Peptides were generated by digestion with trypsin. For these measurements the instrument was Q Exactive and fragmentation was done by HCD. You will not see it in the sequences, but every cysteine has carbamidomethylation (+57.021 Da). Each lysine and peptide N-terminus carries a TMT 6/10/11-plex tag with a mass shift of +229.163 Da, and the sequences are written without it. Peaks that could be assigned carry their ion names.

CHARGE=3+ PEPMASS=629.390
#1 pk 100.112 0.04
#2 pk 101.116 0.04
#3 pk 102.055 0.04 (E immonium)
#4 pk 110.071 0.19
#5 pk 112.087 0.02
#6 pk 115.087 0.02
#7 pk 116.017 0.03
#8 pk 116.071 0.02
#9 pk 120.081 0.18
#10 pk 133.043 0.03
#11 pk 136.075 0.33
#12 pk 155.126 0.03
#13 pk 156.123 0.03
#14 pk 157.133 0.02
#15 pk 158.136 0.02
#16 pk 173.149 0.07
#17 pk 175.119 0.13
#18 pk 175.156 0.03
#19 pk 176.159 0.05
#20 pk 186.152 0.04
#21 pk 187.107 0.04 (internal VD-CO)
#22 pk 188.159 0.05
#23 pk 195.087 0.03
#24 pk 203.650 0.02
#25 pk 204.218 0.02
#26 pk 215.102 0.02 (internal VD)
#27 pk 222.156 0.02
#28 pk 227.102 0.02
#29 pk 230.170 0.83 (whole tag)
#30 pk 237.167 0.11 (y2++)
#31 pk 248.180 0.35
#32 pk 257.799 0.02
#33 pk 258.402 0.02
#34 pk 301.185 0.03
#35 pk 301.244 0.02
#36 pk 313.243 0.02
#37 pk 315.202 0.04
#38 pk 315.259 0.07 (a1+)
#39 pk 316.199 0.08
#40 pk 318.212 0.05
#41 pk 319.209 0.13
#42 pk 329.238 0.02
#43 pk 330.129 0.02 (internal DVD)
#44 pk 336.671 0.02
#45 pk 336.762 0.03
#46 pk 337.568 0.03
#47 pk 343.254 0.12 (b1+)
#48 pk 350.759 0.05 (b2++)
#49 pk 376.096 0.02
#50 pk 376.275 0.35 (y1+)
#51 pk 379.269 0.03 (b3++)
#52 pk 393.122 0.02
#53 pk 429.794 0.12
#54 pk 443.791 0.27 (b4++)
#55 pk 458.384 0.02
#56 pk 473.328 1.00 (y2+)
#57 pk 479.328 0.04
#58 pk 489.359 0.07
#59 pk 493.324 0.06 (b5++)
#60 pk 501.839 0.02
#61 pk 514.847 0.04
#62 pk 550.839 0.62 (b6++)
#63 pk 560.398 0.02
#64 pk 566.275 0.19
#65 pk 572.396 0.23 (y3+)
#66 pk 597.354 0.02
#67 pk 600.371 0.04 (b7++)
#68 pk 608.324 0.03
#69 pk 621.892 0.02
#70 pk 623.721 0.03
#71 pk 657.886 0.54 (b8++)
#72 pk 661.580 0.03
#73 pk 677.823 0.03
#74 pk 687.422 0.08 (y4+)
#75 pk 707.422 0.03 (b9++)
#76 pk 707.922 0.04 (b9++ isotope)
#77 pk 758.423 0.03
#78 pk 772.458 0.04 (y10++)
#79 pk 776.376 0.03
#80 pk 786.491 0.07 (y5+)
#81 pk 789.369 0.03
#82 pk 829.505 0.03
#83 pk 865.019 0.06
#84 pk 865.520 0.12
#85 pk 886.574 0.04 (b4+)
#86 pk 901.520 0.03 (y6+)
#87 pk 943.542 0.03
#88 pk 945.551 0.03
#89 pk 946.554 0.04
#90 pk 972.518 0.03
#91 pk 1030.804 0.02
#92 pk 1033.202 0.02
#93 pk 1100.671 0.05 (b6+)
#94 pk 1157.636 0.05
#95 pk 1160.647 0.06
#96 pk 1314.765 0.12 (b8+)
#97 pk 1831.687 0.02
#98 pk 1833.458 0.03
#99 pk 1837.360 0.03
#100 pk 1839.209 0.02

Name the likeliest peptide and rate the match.
IKGEVDVDVPK (99%)